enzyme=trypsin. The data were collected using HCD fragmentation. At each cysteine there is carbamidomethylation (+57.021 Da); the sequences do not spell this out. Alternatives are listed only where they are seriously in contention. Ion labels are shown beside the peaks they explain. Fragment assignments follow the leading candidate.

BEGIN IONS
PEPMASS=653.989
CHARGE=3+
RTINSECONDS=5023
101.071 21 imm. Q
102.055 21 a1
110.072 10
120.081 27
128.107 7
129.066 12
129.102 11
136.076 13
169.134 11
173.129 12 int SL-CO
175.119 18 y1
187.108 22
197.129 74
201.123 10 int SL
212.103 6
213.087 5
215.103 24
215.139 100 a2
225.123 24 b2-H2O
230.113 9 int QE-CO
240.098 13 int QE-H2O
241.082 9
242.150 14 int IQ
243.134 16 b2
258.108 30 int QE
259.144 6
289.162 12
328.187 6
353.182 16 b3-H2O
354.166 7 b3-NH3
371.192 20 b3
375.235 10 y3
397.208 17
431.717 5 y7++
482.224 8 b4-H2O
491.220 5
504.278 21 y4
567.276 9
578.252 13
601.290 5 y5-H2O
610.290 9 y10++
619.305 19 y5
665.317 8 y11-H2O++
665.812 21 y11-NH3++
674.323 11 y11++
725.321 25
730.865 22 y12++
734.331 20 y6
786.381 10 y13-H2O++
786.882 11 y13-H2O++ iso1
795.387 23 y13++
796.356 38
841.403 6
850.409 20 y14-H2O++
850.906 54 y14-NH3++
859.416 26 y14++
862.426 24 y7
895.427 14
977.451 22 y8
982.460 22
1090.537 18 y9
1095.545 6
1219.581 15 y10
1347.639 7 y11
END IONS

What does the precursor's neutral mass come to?
1958.945 Da. Working: subtract the proton mass 1.00728 from the m/z, then multiply by 3.

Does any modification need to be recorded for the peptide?
Yes, it is modified: acetylation on the N-terminus.

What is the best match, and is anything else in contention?
[+42.0106]-SIQEIQELDKDDESLR
Estimated probability: 99%

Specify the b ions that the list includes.
b2 and b3.